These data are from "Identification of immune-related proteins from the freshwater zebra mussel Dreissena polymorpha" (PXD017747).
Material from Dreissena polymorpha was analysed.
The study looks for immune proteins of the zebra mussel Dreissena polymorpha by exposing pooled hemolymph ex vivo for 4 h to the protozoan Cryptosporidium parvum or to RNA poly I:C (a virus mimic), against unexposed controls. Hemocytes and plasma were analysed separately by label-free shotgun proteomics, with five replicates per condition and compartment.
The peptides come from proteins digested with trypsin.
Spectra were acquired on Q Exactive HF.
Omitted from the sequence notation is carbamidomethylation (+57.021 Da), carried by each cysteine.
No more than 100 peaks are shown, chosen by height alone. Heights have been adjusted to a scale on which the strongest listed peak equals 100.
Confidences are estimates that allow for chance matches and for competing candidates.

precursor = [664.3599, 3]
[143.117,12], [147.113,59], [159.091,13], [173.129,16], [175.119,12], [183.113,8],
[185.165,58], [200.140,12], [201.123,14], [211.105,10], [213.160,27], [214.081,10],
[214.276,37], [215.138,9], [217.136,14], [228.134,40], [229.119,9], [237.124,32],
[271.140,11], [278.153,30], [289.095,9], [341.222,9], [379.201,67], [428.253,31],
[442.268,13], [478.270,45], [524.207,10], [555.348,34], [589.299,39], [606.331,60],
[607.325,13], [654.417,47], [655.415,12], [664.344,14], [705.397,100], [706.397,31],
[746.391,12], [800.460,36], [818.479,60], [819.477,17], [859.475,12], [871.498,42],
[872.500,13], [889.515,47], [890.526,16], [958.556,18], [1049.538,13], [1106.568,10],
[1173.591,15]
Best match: KVDVLVSGSGCALVQVTMK
Confidence in the match: high, 99%
Runners-up: none close
Formula: C85H151N23O27S2 | Theoretical neutral mass: 1990.0591 Da | Backbone bonds with an ion: 13 of 18 | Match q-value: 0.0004 | Observed mass: 1990.058 Da | Residues whose order the peaks leave open: K1-V4, S7-S9
Assigned peaks: 147.11 is y1; 173.13 is internal VT-CO; 183.11 is internal VT-H2O; 185.17 is internal VL-CO; 200.14 is internal VQ-CO; 201.12 is internal VT; 213.16 is internal VL; 228.13 is internal VQ; 278.15 is y2; 289.10 is internal GCA; 379.20 is y3; 442.27 is b4; 478.27 is y4; 555.35 is b5; 589.30 is y5-NH3; 606.33 is y5; 654.42 is b6; 655.42 is b6+i; 705.40 is y6; 706.40 is y6+i; 800.46 is y7-H2O; 818.48 is y7; 819.48 is y7+i; 871.50 is y8-H2O; 872.50 is y8-H2O+i; 889.52 is y8; 1049.54 is y9; 1106.57 is y10; 1173.59 is b12